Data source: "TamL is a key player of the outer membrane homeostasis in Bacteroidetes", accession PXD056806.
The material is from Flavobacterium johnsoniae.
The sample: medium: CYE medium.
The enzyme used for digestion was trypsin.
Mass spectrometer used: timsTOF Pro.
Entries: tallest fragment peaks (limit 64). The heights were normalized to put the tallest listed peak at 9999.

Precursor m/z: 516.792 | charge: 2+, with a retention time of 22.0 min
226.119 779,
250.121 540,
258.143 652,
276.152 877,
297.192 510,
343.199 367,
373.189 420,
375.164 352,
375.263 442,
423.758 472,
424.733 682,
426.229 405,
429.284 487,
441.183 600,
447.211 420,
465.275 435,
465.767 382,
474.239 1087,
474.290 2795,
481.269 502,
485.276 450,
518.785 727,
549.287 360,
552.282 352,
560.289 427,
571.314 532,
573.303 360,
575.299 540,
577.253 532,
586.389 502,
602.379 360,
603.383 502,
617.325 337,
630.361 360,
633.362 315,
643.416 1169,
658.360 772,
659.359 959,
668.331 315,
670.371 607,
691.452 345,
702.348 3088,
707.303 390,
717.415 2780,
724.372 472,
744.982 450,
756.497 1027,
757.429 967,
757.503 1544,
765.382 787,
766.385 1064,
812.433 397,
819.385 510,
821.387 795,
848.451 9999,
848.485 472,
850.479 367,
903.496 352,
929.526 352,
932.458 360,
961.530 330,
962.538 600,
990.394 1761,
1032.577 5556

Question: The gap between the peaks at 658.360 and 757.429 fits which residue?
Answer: That is a gap of 99.069, so it matches valine (V) (residue mass 99.068).

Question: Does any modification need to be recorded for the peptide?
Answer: No, there is none to report.

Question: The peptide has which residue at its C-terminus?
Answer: Residue: lysine (K).

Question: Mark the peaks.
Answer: 276.152 y2 +EK | 474.290 y4 +VV | 602.379 y5 +K | 717.415 y6 +D | 848.451 y7 +M | 424.733 y7²⁺ | 961.530 y8 +I | 481.269 y8²⁺ | 658.360 b6 | 757.429 b7 +V | 258.143 y2-H2O | 630.361 a6 | 1032.577 parent | 343.199 int DKV | 474.239 int MDKV

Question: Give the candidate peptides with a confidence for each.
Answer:
1. AIMDKVVEK (0.99)

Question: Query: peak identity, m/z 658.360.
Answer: For m/z 658.360, the assignment is b6: the first 6 residues (AIMDKV), charge 1+.

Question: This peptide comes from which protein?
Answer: Fused isobutyryl-CoA mutase (icmF, A0A1J7CIH4), residues 396 to 404.

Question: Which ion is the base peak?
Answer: That's y7 at m/z 848.451, in other words the last 7 residues (MDKVVEK), charge 1+.

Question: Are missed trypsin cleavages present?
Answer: 1: after K5.